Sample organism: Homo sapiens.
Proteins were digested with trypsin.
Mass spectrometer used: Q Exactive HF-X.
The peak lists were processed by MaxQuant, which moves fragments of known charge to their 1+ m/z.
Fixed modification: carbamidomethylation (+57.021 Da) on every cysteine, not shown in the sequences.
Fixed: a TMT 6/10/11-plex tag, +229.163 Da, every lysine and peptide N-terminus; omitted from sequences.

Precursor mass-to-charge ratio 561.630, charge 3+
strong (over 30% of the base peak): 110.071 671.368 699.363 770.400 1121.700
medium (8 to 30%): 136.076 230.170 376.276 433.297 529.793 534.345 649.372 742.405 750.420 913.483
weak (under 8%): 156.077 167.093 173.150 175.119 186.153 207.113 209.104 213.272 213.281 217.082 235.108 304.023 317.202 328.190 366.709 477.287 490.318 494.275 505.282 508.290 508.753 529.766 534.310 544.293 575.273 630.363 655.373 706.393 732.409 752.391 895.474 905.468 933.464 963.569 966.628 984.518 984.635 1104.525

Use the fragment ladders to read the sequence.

For the precursor at m/z 561.630 in charge state 3+, the neutral mass is 1681.868 Da.

From the C-terminus, the y series, with water plus one proton (19.018) as its origin:
y1 376.276: +357.258 = K(+229.16)
y2 433.297: +57.021 = G
y3 534.345: +101.048 = T
y4 649.372: +115.027 = D
y5 750.420: +101.048 = T
y6 913.483: +163.063 = Y
y7 984.518: +71.035 = A
Remaining mass between the last y ion and MH+: 698.36 = a gap (residues unknown)

Here is the b series, read from the N-terminus and starting from a proton (1.007):
b1 317.202: +316.195 = S with the terminal +229.16
b3 505.282: +188.080 = a mass that would fit G + M, or S + T
b5 699.363: +194.081 = a mass that would fit G + H
b6 770.400: +71.037 = A
b7 933.464: +163.064 = Y

Sequence with mass gaps: S[188.080 Da][194.081 Da]AYTDTGK.

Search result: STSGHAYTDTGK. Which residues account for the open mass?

TS accounts for the 188.080 gap (calc. 188.080).
GH accounts for the 194.081 gap (calc. 194.080).
Its calculated mass is 1681.868 Da, and the precursor gives 1681.868.

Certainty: 0.99
Fragment matches:
| m/z | ion |
|---|---|
| 376.28 | y1 +K |
| 433.30 | y2 +G |
| 534.35 | y3 +T |
| 649.37 | y4 +D |
| 750.42 | y5 +T |
| 913.48 | y6 +Y |
| 984.52 | y7 +A |
| 317.20 | b1 +S |
| 505.28 | b3 +TS |
| 699.36 | b5 +GH |
| 770.40 | b6 +A |
| 933.46 | b7 +Y |
| 575.27 | b9++ +TD |
| 732.41 | y5-H2O |
| 366.71 | y5-H2O++ |
| 895.47 | y6-H2O |
| 544.29 | b4-H2O |
| 752.39 | b6-H2O |
| 508.75 | b8-H2O++ |
| 477.29 | a3 |
| 671.37 | a5 |
| 742.41 | a6 |
| 905.47 | a7 |
| 207.11 | internal AY-CO |
| 209.10 | internal HA |
| 217.08 | internal TD |
| 235.11 | internal AY |
| 110.07 | H immonium |
| 136.08 | Y immonium |
| 230.17 | intact tag |